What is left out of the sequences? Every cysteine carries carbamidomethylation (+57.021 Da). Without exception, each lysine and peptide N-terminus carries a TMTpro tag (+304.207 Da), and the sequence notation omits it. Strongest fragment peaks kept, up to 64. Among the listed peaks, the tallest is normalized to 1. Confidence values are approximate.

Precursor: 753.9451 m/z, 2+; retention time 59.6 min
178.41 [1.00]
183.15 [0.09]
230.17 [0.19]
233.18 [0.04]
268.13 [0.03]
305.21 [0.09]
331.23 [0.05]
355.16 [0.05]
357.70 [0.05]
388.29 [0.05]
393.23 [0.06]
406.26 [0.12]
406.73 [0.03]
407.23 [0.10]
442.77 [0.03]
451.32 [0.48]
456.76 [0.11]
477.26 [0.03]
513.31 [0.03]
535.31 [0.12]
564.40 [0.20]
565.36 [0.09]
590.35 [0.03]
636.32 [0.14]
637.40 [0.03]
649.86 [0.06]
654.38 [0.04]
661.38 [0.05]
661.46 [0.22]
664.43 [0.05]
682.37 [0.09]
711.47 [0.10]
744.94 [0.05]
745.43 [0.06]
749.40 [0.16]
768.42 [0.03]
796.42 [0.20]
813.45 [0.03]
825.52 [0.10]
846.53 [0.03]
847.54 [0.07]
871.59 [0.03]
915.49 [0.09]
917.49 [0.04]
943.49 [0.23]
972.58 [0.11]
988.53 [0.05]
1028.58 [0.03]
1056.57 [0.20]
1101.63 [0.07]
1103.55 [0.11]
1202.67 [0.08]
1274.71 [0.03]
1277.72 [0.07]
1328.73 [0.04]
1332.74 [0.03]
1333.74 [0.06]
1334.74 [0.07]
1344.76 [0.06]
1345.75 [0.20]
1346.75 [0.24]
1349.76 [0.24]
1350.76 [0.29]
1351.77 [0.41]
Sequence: TEFNFLK
Confidence in the match: 99%
Formula: C59[13C]14H113N11[15N]4O18
Neutral mass: 1505.876 Da
Stretches of unproven order: none
Identified fragments: intact tag = 305.21; b1 = 406.26; y1 = 451.32; b2 = 535.31; y2 = 564.40; a3 = 654.38; b3 = 682.37; y3 = 711.47; p-H2O++ = 744.94; p-NH3++ = 745.43; a4 = 768.42; b4 = 796.42; y4 = 825.52; a5 = 915.49; b5 = 943.49; y5 = 972.58; a6 = 1028.58; b6 = 1056.57; y6 = 1101.63

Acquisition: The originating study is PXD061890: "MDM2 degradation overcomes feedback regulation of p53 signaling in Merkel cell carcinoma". Organism: Homo sapiens. Digest: trypsin. MS2 spectra: HCD, acquired on Orbitrap Fusion Lumos.